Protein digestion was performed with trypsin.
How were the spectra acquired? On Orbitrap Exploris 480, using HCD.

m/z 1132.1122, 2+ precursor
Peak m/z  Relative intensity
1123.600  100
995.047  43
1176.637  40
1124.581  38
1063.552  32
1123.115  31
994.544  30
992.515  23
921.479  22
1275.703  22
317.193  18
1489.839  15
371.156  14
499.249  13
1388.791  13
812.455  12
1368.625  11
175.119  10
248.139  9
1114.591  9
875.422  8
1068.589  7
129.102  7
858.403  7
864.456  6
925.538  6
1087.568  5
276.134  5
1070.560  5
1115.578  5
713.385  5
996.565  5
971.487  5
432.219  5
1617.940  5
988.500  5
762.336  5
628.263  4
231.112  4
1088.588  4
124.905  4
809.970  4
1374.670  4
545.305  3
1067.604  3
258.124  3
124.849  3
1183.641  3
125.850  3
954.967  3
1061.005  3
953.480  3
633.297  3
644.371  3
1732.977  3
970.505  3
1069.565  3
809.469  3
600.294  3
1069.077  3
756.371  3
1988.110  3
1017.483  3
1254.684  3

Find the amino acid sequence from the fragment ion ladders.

The precursor, m/z 1132.1122 with charge state 2+, has neutral mass 2262.210 Da.

y ladder (C-terminus first), start = water + proton (19.018):
y1 175.119: +156.101 = R
y3 317.193: +142.074 = tentatively A + A
y4 432.219: +115.026 = D
y5 545.305: +113.086 = L/I
y6 644.371: +99.066 = V
y8 864.456: +220.085 = a gap consistent with G + Y
y9 921.479: +57.023 = G
y10 992.515: +71.036 = A
y11 1063.552: +71.037 = A
y12 1176.637: +113.085 = L/I
y13 1275.703: +99.066 = V
y14 1388.791: +113.088 = L/I
y15 1489.839: +101.048 = T
y16 1617.940: +128.101 = K
Step from the last y ion to MH+: 645.28 = a gap of unknown composition

b-ion series, N-terminus onward, starting at 1.007 (a proton):
b2 276.134: +275.127 = a gap consistent with F + Q, or K + M(+15.99)
b 875.422: +599.288 = a gap of unknown composition
b 988.500: +113.078 = L/I
b 1087.568: +99.068 = V

From b 276.134, y 1617.940 and the neutral mass: 370.15 = a gap of unknown composition

From these steps alone: [275.127][370.15]KTLVLAAG[220.085]VLD[142.074]R. I and L are not distinguished.

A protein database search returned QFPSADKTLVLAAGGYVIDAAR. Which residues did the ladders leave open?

275.127 = QF (calculated 275.127)
370.15 = PSAD (calculated 370.149)
220.085 = GY (calculated 220.085)
142.074 = AA (calculated 142.074)
Its calculated mass is 2262.201 Da, and the precursor gives 2262.210.

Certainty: confident
Matched peaks:
m/z 175.119: y1
m/z 317.193: y3
m/z 432.219: y4
m/z 545.305: y5
m/z 644.371: y6
m/z 864.456: y8
m/z 921.479: y9
m/z 992.515: y10
m/z 1063.552: y11
m/z 1176.637: y12
m/z 1275.703: y13
m/z 1388.791: y14
m/z 1489.839: y15
m/z 1617.940: y16
m/z 809.469: y16^2
m/z 994.544: y20^2
m/z 276.134: b2
m/z 875.422: b8
m/z 988.500: b9
m/z 1087.568: b10
m/z 258.124: b2-18
m/z 756.371: b7-18
m/z 858.403: b8-17
m/z 970.505: b9-18
m/z 971.487: b9-17
m/z 1069.565: b10-18
m/z 1070.560: b10-17
m/z 1183.641: b11-17
m/z 1254.684: b12-17
m/z 248.139: a2
m/z 1123.600: precursor-17^2
m/z 371.156: internal-PSAD
m/z 499.249: internal-PSADK
m/z 809.970: y16^2+i
m/z 995.047: y20^2+i